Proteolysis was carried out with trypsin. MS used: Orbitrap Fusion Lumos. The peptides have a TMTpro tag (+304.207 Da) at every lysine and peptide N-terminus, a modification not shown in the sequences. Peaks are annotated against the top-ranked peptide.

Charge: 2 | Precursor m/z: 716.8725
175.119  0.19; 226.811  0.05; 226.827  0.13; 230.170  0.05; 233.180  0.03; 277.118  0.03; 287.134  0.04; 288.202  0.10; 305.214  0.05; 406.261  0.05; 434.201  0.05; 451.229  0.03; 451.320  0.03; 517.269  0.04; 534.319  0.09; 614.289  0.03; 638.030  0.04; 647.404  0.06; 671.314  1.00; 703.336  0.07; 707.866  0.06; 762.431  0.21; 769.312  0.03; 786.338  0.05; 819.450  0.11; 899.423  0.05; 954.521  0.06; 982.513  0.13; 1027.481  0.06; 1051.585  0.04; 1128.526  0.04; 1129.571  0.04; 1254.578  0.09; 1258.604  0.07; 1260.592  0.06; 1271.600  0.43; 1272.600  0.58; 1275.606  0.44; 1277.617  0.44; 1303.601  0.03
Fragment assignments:
m/z 175.12: y1
m/z 451.23: y3
m/z 614.29: y4
m/z 671.31: y5
m/z 786.34: y6
m/z 899.42: y7
m/z 1027.48: y8
m/z 406.26: b1
m/z 534.32: b2
m/z 647.40: b3
m/z 762.43: b4
m/z 819.45: b5
m/z 982.51: b6
m/z 1129.57: b7
m/z 287.13: y2-NH3
m/z 434.20: y3-NH3
m/z 769.31: y6-NH3
m/z 954.52: a6
m/z 707.87: parent-H2O^2
m/z 277.12: internal-FE
m/z 305.21: tag ion
Potential peptides:
  TQIN[Deamidated]GYFER	almost certain
Formula: C58[13C]7H98N14[15N]2O20 | Bonds covered: 8 of 8 | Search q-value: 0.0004 | Taxon: Bdellovibrio bacteriovorus | Order not fixed by the main ion series: none